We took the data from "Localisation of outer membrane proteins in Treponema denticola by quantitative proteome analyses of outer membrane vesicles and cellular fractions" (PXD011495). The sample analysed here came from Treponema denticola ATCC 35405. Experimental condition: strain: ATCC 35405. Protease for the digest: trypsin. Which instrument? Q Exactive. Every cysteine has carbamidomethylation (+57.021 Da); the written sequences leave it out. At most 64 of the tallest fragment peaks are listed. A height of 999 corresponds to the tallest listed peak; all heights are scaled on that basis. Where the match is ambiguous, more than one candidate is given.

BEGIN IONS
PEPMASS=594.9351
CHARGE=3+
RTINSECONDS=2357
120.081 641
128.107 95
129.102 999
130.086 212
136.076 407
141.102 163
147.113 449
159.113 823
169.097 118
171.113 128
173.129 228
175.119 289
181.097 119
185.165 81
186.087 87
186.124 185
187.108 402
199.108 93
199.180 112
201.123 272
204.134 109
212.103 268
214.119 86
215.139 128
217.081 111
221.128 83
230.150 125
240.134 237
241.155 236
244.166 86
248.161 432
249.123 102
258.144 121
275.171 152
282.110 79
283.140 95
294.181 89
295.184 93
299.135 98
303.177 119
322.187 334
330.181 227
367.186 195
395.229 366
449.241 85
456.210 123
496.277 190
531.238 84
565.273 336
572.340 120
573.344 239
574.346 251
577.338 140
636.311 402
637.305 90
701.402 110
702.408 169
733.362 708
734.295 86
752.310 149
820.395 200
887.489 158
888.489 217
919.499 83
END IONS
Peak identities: y(1) +R at 175.119; y(2) +F at 322.187; y(4) +NE at 565.273; y(4) 2+ at 283.140; y(5) +A at 636.311; y(6) +P at 733.362; y(6) 2+ at 367.186; y(7) +S at 820.395; b(2) +EK at 258.144; b(6) at 752.310; b(2)-H2O at 240.134; b(4)-H2O at 456.210; b(6)-H2O at 734.295; a(2) at 230.150; int PNS at 299.135; imm. F at 120.081; imm. Y at 136.076
Candidate peptides:
1. EKTDYDPNSPANEFR [very high]
Modifications: none
Elemental formula: C76H111N21O29
Calculated mass: 1781.7857 Da
Precursor mass error: -1.2 ppm
Matched intensity: 33%
Bonds covered: 8 of 14
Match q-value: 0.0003
Protein: DUF1565 domain-containing protein (TDE_2210, Q73KK8)
Position in protein: 378-392
Neutral mass: 1781.783 Da
Order not fixed by the main ion series: E1-K2, T3-D6, P7-N8, N12-E13